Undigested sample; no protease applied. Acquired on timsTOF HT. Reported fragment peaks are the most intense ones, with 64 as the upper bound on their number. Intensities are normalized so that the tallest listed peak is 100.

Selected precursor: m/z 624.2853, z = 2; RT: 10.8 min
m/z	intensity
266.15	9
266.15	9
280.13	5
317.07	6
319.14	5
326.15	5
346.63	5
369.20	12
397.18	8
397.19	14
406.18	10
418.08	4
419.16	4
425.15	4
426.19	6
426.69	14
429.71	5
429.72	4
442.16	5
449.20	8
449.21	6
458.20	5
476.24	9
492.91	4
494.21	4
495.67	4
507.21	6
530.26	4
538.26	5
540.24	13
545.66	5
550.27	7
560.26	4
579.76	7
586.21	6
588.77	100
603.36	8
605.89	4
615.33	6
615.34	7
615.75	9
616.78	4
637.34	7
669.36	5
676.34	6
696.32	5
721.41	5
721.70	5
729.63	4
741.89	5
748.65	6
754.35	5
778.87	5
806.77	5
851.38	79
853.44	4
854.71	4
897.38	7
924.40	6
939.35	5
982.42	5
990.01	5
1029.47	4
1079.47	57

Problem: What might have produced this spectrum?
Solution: APPMPGGPHSYH
Estimated probability: 99%
Other possibilities: none in contention

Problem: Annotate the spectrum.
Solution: 266.15 (b3); 319.14 (y2); 326.15 (internal-PPM); 397.19 (b4); 406.18 (y3); 426.19 (y8 2+); 476.24 (b5-H2O); 540.24 (y10 2+); 579.76 (y11-H2O 2+); 588.77 (y11 2+); 851.38 (y8); 982.42 (y9); 1079.47 (y10)

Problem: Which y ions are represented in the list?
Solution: y2, y3, y8, y9, y10 and y11.

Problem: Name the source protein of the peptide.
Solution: MAPK-interacting and spindle-stabilizing protein-like (Mapk1ip1l, Q8BH93), residues 231 to 242.

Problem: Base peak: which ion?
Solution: The signal at m/z 588.77 corresponds to y11 2+, namely the last 11 residues (PPMPGGPHSYH), charge 2+.

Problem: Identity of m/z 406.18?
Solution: The identity of the m/z 406.18 peak is y3: the last 3 residues (SYH), charge 1+.